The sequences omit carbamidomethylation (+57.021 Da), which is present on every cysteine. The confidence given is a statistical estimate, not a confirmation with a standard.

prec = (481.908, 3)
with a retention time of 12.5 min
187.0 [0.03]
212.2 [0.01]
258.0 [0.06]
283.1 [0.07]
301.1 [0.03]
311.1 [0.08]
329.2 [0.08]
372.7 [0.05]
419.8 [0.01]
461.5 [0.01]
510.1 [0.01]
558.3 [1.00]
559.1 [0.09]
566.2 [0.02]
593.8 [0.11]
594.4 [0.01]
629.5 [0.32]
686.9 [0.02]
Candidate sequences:
- ADAAPAEDTAKVER | 90%
Modified residues: none
Formula: C59H98N18O24
Backbone bonds with an ion: 3 of 13
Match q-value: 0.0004
Species: Anaerotignum neopropionicum
Observed mass: 1442.702 Da
Residues whose order the peaks leave open: A1-D2, P5-R14
What each peak is:
  187.0 b2
  258.0 b3
  301.1 a4
  311.1 b4-H2O
  329.2 b4
  372.7 y10+++
  558.3 y10++
  593.8 y11++
  629.5 y12++

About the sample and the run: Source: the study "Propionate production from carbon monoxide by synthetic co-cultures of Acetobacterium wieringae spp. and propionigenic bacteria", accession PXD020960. Species in the dataset: Acetobacterium wieringae and Anaerotignum neopropionicum DSM 3847. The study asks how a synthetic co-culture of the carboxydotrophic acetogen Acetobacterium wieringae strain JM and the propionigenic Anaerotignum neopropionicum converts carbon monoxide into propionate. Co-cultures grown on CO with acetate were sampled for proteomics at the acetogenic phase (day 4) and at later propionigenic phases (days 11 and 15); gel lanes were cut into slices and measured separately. Experimental condition: strain: Acetobacterium wieringae strain JM + Anaerotignum neopropionicum DSM 3847; material: cell pellet; treatment: carbon monoxide with 20 mM acetate; medium: basal medium with 1 mM formate, 0.1 g/L yeast extract, 20 mM acetate, CO/N2/CO2 (50:30:20) headspace; time: day 15; extract: SDS lysate, in-gel trypsin digest; fraction: gel slice 2. The peptides come from proteins digested with trypsin. Spectra from LTQ Orbitrap, fragmentation method CID. Fragment tolerance: 0.5 m/z.